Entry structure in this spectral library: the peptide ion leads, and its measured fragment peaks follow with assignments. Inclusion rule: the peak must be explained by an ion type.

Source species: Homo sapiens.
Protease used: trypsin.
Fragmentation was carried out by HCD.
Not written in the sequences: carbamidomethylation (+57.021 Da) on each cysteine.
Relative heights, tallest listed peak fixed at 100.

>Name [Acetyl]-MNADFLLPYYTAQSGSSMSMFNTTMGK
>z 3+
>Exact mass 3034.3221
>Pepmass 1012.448
# Product m/z|Height|annotation
104.053|6|imm. M
120.081|14|imm. F
129.102|11|y1-H2O
136.076|16|imm. Y
146.063|12|a1
147.112|7|y1
174.058|34|b1
186.087|25|NA internal
186.123|3|y2-H2O
204.134|16|y2
233.128|24|PY-CO internal
261.123|39|PY internal
263.102|6|DF internal
288.101|54|b2
301.114|40|NAD internal
331.145|7|a3
334.140|6|ADF internal
335.175|17|y3
359.137|37|b3
374.206|5|LPY internal
376.185|5|DFL internal
424.186|18|PYY internal
436.222|12|y4
448.183|6|NADF internal
457.136|7|b4-NH3
474.165|100|b4
525.234|9|PYYT internal
537.273|10|y5
593.235|6|a5
596.267|7|PYYTA internal
621.233|74|b5
651.310|16|y6
724.328|9|PYYTAQ internal
734.317|23|b6
798.382|15|y7
929.417|6|y8
1016.436|15|y9
1094.962|6|y20++
1147.486|9|y10
1234.521|9|y11
1321.545|6|y12
1378.572|12|y13
1465.597|14|y14
1576.636|5|y15-NH3
1765.723|3|y17
END
Chance of being right: 99%

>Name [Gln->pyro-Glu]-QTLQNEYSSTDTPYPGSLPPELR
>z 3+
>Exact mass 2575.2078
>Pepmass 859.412
# Product m/z|Height|annotation
101.071|12|imm. Q
136.076|58|imm. Y
155.081|10|PG internal
173.129|7|SL-CO internal
175.119|25|y1
201.123|10|SL internal
224.104|8|PGS-H2O internal
226.082|8|NE-H2O internal
233.129|24|PY-CO internal
242.114|18|PGS internal
242.149|14|LQ internal
244.092|14|NE internal
261.124|9|PY internal
288.204|18|y2
306.178|15|y5++
308.160|11|b3-H2O
326.173|10|b3
343.196|9|TLQ internal
355.197|11|PGSL internal
454.226|11|b4
483.276|40|y9++
514.299|11|y4
568.273|12|b5
611.351|98|y5
697.316|54|b6
724.439|11|y6
811.471|11|y7
868.489|18|y8
965.543|100|y9
1110.596|7|y10-H2O
1225.661|25|y11
END
Chance of being right: 99%

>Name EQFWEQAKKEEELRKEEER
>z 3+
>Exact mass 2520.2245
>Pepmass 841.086
# Product m/z|Height|annotation
102.056|4|a1
120.082|18|imm. F
159.092|12|imm. W
175.119|24|y1
240.098|18|b2-H2O
241.083|8|b2-NH3
258.109|32|b2
258.143|4|KE internal
304.162|24|y2
387.172|4|b3-H2O
405.180|5|b3
480.270|10|y7++
480.767|11|y7++ isotope
737.880|9|y11++
755.380|17|y17+++
829.406|12|y6-NH3
835.082|42|precursor-H2O+++
835.414|100|precursor-NH3+++
837.439|12|y13++
901.473|13|y14++
965.997|19|y15++
966.495|26|y15++ isotope
1036.505|7|b16-NH3++
1059.036|22|y16++
1109.536|4|b17++
1132.557|19|y17++
1304.632|21|b10
END
Chance of being right: 99%